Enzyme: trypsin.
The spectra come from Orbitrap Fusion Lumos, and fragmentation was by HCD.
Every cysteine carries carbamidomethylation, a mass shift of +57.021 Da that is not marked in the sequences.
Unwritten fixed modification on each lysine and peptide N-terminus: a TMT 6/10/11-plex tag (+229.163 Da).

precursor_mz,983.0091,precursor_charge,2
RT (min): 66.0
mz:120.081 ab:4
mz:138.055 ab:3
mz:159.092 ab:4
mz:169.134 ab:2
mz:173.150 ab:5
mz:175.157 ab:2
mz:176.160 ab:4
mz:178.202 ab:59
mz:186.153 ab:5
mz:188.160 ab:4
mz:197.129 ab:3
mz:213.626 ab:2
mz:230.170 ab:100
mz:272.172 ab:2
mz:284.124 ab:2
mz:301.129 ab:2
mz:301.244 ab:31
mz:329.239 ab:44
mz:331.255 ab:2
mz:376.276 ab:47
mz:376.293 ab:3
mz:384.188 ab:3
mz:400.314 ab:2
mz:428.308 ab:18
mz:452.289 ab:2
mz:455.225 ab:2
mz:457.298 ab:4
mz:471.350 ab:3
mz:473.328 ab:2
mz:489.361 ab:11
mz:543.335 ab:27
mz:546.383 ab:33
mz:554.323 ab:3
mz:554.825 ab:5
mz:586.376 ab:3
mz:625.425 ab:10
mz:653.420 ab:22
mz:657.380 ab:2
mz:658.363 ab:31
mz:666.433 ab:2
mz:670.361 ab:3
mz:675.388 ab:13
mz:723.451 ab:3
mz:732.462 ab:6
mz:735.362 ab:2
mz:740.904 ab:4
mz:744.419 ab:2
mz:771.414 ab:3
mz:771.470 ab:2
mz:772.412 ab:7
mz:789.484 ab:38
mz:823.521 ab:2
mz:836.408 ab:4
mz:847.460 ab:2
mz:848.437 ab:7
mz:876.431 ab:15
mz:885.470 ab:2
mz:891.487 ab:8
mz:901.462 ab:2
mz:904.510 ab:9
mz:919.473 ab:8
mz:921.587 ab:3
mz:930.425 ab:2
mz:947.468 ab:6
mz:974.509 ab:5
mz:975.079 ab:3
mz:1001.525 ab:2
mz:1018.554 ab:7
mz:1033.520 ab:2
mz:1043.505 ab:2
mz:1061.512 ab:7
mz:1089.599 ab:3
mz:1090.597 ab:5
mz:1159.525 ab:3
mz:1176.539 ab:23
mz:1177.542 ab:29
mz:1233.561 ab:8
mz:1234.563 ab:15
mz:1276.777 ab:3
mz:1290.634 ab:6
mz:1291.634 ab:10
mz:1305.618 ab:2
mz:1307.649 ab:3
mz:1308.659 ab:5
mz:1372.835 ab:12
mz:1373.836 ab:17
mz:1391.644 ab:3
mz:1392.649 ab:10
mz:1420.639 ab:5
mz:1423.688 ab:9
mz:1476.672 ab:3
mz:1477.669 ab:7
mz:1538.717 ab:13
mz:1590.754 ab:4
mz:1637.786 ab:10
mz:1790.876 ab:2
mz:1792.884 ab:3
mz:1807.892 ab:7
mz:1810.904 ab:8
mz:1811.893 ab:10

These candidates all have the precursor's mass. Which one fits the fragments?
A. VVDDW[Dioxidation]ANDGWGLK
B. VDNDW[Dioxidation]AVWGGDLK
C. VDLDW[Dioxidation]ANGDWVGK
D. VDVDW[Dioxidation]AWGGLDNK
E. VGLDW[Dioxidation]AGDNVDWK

Choose A, VVDDW[Dioxidation]ANDGWGLK. Matched ions (b and y): 19 for A, 6 for B, 2 for C, 9 for D and 2 for E.

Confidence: 0.90
Fragment assignments: 159.092: imm(W), 230.170: whole tag, 301.129: GWG internal, 301.244: a1, 329.239: b1, 376.276: y1, 400.314: a2, 428.308: b2, 471.350: y2-H2O, 489.361: y2, 543.335: b3, 546.383: y3, 658.363: b4, 732.462: y4, 789.484: y5, 848.437: a5, 876.431: b5, 904.510: y6, 919.473: a6, 947.468: b6, 1001.525: y7-NH3, 1018.554: y7, 1033.520: a7, 1043.505: b7-H2O, 1061.512: b7, 1089.599: y8, 1176.539: b8, 1177.542: b8 iso1, 1233.561: b9, 1290.634: y9-NH3, 1307.649: y9, 1476.672: b11